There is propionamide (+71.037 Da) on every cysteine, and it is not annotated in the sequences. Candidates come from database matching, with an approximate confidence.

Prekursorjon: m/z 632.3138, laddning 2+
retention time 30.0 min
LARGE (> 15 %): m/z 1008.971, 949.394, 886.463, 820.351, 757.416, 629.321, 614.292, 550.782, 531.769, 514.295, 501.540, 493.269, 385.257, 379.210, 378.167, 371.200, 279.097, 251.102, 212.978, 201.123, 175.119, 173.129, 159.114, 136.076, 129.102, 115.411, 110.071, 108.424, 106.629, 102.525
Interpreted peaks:
136.076	imm(Y)
175.119	y1
251.102	a2
279.097	b2
378.167	b3
379.210	y6++
385.257	y3
493.269	y8++
514.295	y4
550.782	y9++
629.321	y5
757.416	y6
886.463	y7
What it could be:
1. YDVEKDEPIR (confidence 99%)
Modifications: none
Molecular formula: C55H86N14O20
Intensity explained: 53%
Backbone bonds with an ion: 8 of 9
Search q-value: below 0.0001
Protein: long-chain-fatty-acid--CoA ligase (SLC27A2, F1MQP2)
Protein positions: 346-355
Species: Bos taurus
Precursor neutral mass: 1262.613 Da
Residues the ladder does not order: P8-I9

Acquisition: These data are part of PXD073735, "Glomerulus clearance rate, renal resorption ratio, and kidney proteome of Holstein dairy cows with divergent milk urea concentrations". The specimen is from Bos taurus. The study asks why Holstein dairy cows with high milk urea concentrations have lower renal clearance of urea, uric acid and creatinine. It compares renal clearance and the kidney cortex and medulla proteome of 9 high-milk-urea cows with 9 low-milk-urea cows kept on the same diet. The sample: strain: German Holstein; material: kidney cortex and medulla; medium: total mixed ration, 15% crude protein. The peptides result from digestion with trypsin. Measurements were performed with Q Exactive HF as the instrument.